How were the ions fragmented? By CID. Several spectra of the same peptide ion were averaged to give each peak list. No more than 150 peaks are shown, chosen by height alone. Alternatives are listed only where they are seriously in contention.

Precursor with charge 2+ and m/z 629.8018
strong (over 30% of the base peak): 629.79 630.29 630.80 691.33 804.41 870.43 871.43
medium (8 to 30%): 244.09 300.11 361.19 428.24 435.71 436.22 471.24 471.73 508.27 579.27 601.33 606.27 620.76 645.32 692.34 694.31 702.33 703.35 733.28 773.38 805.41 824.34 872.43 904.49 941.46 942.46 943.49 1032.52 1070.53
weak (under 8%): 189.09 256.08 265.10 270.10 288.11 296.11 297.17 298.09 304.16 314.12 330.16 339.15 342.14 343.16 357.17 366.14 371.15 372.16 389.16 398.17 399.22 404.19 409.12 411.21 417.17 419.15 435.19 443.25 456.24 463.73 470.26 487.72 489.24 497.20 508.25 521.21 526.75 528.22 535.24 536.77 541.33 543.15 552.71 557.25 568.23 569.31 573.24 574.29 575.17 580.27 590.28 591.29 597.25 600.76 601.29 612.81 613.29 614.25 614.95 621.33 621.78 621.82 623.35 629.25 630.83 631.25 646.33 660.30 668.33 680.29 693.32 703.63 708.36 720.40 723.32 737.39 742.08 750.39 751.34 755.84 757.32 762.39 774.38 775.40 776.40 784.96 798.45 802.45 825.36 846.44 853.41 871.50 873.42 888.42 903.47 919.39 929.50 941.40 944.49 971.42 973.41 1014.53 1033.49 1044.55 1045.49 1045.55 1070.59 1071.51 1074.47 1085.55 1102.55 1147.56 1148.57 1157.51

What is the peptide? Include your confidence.
TSEAPAGHFWR, 0.99

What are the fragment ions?
189.09,b2
270.10,internal SEA-H2O
288.11,internal SEA
300.11,b3-H2O
343.16,y5-NH3++
361.19,y2
371.15,b4-H2O
389.16,b4
435.71,y7++
436.22,y7++ iso1
471.24,y8++
471.73,y8++ iso1
508.25,y3
526.75,y9-H2O++
528.22,internal GHFW
557.25,b6
579.27,y10++
614.25,b7
629.79,precursor++
630.29,precursor++ iso1
630.80,precursor++ iso2
645.32,y4
646.33,y4 iso1
702.33,y5
723.32,a8
751.34,b8
773.38,y6
774.38,y6 iso1
775.40,y6 iso2
776.40,y6 iso3
853.41,y7-NH3
870.43,y7
871.43,y7 iso1
872.43,y7 iso2
873.42,y7 iso3
941.46,y8
942.46,y8 iso1
1157.51,y10

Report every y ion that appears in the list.
y2, y3, y4, y5, y6, y7, y8 and y10.

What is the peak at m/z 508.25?
The peak at m/z 508.25 is the ion y3, which here means the last 3 residues (FWR), charge 1+.

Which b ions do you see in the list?
b2, b4, b6, b7 and b8.